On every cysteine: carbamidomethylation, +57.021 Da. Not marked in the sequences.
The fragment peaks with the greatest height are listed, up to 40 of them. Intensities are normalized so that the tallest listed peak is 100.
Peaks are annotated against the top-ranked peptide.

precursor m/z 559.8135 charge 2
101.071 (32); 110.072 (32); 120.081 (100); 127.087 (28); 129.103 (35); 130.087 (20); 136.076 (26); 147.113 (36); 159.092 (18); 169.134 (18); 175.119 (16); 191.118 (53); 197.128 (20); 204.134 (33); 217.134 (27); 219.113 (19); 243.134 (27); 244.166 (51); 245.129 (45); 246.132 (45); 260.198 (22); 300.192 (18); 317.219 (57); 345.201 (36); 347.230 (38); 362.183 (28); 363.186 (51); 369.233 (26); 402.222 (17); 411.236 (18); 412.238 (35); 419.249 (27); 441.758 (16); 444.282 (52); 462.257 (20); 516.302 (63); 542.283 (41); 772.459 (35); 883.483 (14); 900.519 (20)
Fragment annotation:
imm Q: 101.071
imm F: 120.081
y1-H2O+: 129.103
y1-NH3+: 130.087
y1+: 147.113
a2+: 191.118
b2+: 219.113
y2+: 260.198
y3+: 347.230
y8-H2O++: 441.758
y4+: 444.282
y7+: 772.459
y8-NH3+: 883.483
y8+: 900.519
Best match: AFQSQLPSLK [99%]
Chemical formula: C51H83N13O15; Precursor error: -0.6 ppm; Backbone bonds with an ion: 6 of 9; Protein match: E3 ubiquitin-protein ligase MYCBP2 (MYCBP2, A0A8V0X3S6); Residues: 3418-3427; Neutral mass: 1117.612 Da

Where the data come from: The sample: organism: Gallus gallus; fraction: high-pH fraction 7. The enzyme used for digestion was trypsin. Mass spectrometer: Q Exactive. Fragmentation method: HCD.